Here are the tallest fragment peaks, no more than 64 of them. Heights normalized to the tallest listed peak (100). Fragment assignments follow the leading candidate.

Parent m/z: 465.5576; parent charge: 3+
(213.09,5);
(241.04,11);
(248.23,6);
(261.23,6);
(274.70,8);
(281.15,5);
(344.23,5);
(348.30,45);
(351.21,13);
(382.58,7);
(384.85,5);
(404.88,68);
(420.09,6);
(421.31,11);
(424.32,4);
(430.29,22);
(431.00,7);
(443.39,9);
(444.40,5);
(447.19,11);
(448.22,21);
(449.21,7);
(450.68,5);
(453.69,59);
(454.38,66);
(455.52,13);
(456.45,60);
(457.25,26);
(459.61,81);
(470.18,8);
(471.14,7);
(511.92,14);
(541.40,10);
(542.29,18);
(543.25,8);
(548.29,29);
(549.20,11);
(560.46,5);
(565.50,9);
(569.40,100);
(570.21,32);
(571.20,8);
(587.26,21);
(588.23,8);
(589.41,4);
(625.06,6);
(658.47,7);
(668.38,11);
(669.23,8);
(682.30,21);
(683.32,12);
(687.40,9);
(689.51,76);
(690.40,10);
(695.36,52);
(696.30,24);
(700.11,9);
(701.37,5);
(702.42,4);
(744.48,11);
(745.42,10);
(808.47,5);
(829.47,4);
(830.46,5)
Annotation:
b2-NH3: 241.04
y2: 248.23
y4++: 274.70
y5++: 348.30
y6++: 404.88
b7++: 424.32
y7++: 454.38
parent-H2O+++: 459.61
b4-H2O: 470.18
y8++: 511.92
y4: 548.29
y4 13C: 549.20
b9-H2O++: 565.50
y9++: 569.40
b5: 587.26
b5 13C: 588.23
b6-H2O: 682.30
b6-H2O 13C: 683.32
y5: 695.36
y5 13C: 696.30
y6: 808.47
Best candidate: QEDDVLFYHTK
Estimated confidence: secure
Also possible: none
Modified residues: none; Calculated mass: 1393.6514 Da; Error: -0.3 ppm; Explained intensity: 51%; Bond coverage: 7 of 10; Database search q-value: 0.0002; Protein: Protein disulfide-isomerase (KP509_28G020200, A0A8T2RBT0); Protein positions: 240-250; Taxon: Ceratopteris richardii; Observed mass: 1393.651 Da; Residues whose order the peaks leave open: Q1-E2, Y8-H9, T10-K11

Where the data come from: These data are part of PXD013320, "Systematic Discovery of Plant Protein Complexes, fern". The sample originates from Ceratopteris richardii. Digestion enzyme: trypsin. Instrument for these spectra: Orbitrap Fusion. MS2 resolution: low (0.5 m/z tolerance).